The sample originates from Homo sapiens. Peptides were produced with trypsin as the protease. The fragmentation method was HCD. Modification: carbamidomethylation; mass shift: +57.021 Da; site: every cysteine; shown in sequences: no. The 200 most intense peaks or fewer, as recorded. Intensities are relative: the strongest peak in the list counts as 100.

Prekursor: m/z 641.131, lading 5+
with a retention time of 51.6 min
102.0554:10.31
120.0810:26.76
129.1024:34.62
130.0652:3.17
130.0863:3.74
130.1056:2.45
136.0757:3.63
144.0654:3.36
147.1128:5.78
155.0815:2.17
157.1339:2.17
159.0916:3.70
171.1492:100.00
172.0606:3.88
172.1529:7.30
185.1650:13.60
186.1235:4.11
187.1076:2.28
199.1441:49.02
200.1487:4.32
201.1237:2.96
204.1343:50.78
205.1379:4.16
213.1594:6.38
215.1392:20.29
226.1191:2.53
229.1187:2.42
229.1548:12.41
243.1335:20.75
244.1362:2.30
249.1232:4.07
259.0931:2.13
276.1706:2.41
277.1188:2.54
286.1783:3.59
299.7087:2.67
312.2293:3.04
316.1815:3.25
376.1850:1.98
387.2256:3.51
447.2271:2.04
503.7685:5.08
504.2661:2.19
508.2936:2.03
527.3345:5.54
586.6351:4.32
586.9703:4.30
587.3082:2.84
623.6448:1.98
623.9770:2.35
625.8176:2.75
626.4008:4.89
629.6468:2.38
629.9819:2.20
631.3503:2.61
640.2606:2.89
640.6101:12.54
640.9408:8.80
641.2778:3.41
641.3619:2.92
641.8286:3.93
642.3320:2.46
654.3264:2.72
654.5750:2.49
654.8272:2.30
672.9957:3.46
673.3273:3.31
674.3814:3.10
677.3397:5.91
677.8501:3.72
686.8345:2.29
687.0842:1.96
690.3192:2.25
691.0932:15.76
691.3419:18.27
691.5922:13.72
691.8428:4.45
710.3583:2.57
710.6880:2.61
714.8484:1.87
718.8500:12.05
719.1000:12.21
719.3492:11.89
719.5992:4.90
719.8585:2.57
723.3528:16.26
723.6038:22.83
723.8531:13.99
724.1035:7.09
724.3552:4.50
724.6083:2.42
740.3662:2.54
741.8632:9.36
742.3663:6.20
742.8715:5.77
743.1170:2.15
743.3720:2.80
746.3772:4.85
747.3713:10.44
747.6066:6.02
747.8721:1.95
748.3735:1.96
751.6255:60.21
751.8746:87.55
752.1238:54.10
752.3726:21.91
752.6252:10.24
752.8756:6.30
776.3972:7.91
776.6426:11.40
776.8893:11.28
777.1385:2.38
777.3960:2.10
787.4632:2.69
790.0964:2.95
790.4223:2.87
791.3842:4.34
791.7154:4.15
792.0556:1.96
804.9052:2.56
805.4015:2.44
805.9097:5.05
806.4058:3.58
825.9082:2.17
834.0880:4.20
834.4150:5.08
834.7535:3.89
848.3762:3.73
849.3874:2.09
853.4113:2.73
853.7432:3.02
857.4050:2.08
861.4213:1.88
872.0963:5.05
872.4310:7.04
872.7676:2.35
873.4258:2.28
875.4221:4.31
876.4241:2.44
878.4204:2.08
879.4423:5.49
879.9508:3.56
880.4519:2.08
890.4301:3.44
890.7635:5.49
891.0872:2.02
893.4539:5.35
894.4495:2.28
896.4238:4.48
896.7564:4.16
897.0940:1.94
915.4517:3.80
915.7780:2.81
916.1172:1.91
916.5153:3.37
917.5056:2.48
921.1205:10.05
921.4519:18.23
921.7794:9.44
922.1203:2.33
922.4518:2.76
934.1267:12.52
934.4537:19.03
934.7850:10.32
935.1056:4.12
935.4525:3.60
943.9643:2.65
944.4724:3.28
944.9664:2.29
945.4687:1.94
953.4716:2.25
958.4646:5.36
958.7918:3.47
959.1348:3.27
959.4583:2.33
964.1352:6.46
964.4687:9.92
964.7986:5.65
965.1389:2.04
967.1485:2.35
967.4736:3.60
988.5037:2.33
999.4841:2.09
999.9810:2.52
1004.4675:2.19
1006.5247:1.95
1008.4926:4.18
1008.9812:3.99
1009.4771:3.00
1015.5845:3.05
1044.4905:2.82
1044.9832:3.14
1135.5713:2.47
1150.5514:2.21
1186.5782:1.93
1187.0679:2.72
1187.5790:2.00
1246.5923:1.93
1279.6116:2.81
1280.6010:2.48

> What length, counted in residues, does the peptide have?
Peptide length = 27 residues.

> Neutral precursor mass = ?
3200.619 Da, which is the difference m/z − 1.00728 multiplied by 5.

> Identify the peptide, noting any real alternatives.
VVIEFNKDQLEEFKEAFELFDRVGDGK
Match confidence: 99%

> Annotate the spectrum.
147.1128 [y1] | 204.1343 [y2] | 376.1850 [y4] | 631.3503 [y6] | 316.1815 [y6 2+] | 746.3772 [y7] | 893.4539 [y8] | 447.2271 [y8 2+] | 1006.5247 [y9] | 503.7685 [y9 2+] | 1135.5713 [y10] | 677.3397 [y12 2+] | 741.8632 [y13 2+] | 805.9097 [y14 2+] | 879.4423 [y15 2+] | 586.6351 [y15 3+] | 943.9643 [y16 2+] | 629.6468 [y16 3+] | 1008.4926 [y17 2+] | 710.3583 [y18 3+] | 1186.5782 [y20 2+] | 791.3842 [y20 3+] | 834.0880 [y21 3+] | 872.0963 [y22 3+] | 921.1205 [y23 3+] | 964.1352 [y24 3+] | 199.1441 [b2] | 312.2293 [b3] | 129.1024 [y1-H2O] | 130.0863 [y1-NH3] | 186.1235 [y2-H2O] | 187.1076 [y2-NH3] | 999.4841 [y17-H2O 2+] | 171.1492 [a2] | 102.0554 [immonium E] | 120.0810 [immonium F] | 130.1056 [y1-H2O M+1] | 172.1529 [a2 M+1] | 200.1487 [b2 M+1] | 205.1379 [y2 M+1] | 504.2661 [y9 2+ M+1] | 586.9703 [y15 3+ M+1] | 587.3082 [y15 3+ M+2] | 629.9819 [y16 3+ M+1] | 710.6880 [y18 3+ M+1] | 742.3663 [y13 2+ M+1] | 742.8715 [y13 2+ M+2] | 743.3720 [y13 2+ M+3] | 791.7154 [y20 3+ M+1] | 792.0556 [y20 3+ M+2] | 806.4058 [y14 2+ M+1] | 834.4150 [y21 3+ M+1] | 834.7535 [y21 3+ M+2] | 872.4310 [y22 3+ M+1] | 872.7676 [y22 3+ M+2] | 879.9508 [y15 2+ M+1] | 880.4519 [y15 2+ M+2] | 894.4495 [y8 M+1] | 921.4519 [y23 3+ M+1] | 921.7794 [y23 3+ M+2] | 922.1203 [y23 3+ M+3] | 944.4724 [y16 2+ M+1] | 944.9664 [y16 2+ M+2] | 945.4687 [y16 2+ M+3] | 964.4687 [y24 3+ M+1] | 964.7986 [y24 3+ M+2] | 965.1389 [y24 3+ M+3] | 999.9810 [y17-H2O 2+ M+1]

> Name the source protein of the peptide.
Myosin light chain 6B (MYL6B, P14649), residues 57 to 83.